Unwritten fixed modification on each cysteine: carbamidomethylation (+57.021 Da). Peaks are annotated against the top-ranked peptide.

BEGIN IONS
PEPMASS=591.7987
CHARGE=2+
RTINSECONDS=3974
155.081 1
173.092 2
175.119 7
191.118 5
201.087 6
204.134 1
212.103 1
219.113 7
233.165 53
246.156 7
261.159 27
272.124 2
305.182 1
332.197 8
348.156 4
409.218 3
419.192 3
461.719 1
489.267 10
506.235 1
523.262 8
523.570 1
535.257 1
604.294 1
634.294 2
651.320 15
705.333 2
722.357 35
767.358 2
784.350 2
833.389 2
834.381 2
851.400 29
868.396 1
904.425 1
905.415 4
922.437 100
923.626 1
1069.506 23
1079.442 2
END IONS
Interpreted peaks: 173.09 is AE-CO internal | 175.12 is y1 | 191.12 is FA-CO internal | 201.09 is AE internal | 219.11 is FA internal | 233.17 is a2 | 246.16 is y2 | 261.16 is b2 | 272.12 is AEA internal | 332.20 is b3 | 348.16 is FAE internal | 409.22 is y3 | 419.19 is FAEA internal | 461.72 is y8^2 | 506.24 is y4-NH3 | 523.26 is y4 | 535.26 is y9^2 | 634.29 is y5-NH3 | 651.32 is y5 | 705.33 is y6-NH3 | 722.36 is y6 | 833.39 is y7-H2O | 834.38 is y7-NH3 | 851.40 is y7 | 904.43 is y8-H2O | 905.42 is y8-NH3 | 922.44 is y8 | 1069.51 is y9
Sequence: IFAEAQNYAR - very high
PTMs: none; Formula: C53H79N15O16; Bonds covered: 9 of 9; From protein: Probable cytosol aminopeptidase (pepA, O67868); Location: 169-178; Precursor neutral mass: 1181.583 Da; Residues the ladder does not order: none

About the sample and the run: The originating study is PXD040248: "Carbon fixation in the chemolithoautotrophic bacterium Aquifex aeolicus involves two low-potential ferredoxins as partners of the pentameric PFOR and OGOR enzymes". The biological source of the sample is Aquifex aeolicus. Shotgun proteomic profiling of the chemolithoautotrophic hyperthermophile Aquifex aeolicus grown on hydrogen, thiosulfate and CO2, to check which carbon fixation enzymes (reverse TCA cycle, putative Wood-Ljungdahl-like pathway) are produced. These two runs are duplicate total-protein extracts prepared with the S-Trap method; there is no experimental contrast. Experimental condition: strain: VF5; material: cells; medium: SME mineral medium with H2/CO2 and thiosulfate; time: late exponential phase; extract: soluble fraction. The protease here was trypsin. MS/MS on Q Exactive, fragmentation by HCD.